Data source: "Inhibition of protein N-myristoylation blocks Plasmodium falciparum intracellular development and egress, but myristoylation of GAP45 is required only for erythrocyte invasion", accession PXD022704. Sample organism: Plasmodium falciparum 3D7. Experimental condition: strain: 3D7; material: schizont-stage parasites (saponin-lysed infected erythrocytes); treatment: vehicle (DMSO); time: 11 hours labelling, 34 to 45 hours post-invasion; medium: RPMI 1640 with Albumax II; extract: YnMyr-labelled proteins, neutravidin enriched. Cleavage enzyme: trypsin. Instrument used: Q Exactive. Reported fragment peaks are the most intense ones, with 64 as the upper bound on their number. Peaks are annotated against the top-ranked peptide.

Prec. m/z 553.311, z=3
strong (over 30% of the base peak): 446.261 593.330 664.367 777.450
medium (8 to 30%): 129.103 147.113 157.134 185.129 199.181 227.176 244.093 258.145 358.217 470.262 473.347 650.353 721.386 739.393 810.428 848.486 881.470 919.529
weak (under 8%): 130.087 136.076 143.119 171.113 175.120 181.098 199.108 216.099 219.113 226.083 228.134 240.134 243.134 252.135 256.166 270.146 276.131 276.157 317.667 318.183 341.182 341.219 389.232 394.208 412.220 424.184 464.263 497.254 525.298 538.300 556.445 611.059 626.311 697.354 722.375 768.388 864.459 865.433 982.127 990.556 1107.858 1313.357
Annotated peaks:
129.10,y1-H2O
130.09,y1-NH3
143.12,GL-CO internal
147.11,y1
157.13,AL-CO internal
171.11,GL internal
181.10,PT-H2O internal
185.13,AL internal
199.11,PT internal
199.18,a2
216.10,NE-CO internal
219.11,AF internal
226.08,NE-H2O internal
227.18,b2
228.13,IN internal
243.13,LE internal
244.09,NE internal
252.14,PTA-H2O internal
256.17,AAL internal
258.15,y2-H2O
270.15,PTA internal
276.16,y2
318.18,FGL internal
341.18,PTAA internal
341.22,b3
412.22,PTAAA internal
446.26,y4
470.26,b4
593.33,y5
650.35,b6-H2O
664.37,y6
721.39,b7-H2O
722.38,b7-NH3
739.39,b7
777.45,y7
810.43,b8
848.49,y8
881.47,b9
919.53,y9
990.56,y10
Hits:
  IINEPTAAALAFGLEK 99%
Modified residues: none
Chemical formula: C76H124N18O23
Intensity explained: 84%
Bond coverage: 12 of 15
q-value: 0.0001
Protein match: Heat shock protein 70 (PF3D7_1134000, Q8II24)
Species: Plasmodium falciparum
Neutral mass: 1656.911 Da